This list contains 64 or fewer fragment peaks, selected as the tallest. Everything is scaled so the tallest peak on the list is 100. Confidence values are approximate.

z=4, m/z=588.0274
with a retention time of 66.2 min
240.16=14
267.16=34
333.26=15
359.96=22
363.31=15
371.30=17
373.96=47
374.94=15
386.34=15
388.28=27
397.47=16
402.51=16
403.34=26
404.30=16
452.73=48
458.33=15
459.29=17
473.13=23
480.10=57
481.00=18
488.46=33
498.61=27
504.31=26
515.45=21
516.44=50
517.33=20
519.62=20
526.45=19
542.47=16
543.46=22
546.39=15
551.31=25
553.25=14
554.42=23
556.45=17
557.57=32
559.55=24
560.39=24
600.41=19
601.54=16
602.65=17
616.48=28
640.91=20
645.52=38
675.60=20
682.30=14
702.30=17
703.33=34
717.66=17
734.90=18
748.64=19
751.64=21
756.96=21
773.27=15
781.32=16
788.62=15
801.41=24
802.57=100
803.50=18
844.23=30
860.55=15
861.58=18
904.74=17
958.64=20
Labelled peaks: [(267.16, "a2"), (373.96, "y6(2+)"), (388.28, "y3"), (452.73, "b7(2+)"), (480.10, "y8(2+)"), (516.44, "y4"), (517.33, "y4+i"), (543.46, "b4"), (557.57, "y14(3+)"), (645.52, "y5"), (802.57, "b13(2+)"), (861.58, "y7"), (958.64, "y8")]
Shortlist: {"FFTFHADIC[Carbamidomethyl]TLPDTEKQIK with a calcium ion in place of two protons (+37.947 Da); the site is not settled": 0.90}
Observed mass: 2348.080 Da

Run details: This one is from Ovis aries. Conditions of this sample: strain: Ile-de-France; material: granulosa cells from preovulatory follicles; fraction: gel band 2. Protease for the digest: trypsin. Instrument used: LTQ Orbitrap Velos. Fragment tolerance: 0.5 m/z.